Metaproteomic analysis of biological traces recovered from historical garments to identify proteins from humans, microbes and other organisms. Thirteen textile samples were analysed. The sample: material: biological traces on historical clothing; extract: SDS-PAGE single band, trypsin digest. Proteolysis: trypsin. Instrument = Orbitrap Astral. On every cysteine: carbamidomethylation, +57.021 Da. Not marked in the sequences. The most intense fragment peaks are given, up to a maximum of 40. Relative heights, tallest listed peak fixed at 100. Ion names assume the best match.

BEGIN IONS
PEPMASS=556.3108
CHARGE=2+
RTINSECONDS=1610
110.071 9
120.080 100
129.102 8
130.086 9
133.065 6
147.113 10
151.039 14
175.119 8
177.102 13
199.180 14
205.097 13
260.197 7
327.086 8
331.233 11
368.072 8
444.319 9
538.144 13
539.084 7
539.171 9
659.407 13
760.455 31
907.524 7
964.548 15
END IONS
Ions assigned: 147.113 (y1), 260.197 (y2), 331.233 (y3), 444.319 (y4), 659.407 (y6), 760.455 (y7), 907.524 (y8), 964.548 (y9), 205.097 (b2), 129.102 (y1-H2O), 130.086 (y1-NH3), 177.102 (a2), 120.080 (immonium F)
Peptide: FGFTSQIALK
Estimated confidence: firm, 99%
Modified residues: none | Molecular formula: C53H82N12O14 | Mass error: -0.3 ppm | Bonds covered: 8 of 9 | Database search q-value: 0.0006 | Stretches of unproven order: S5-Q6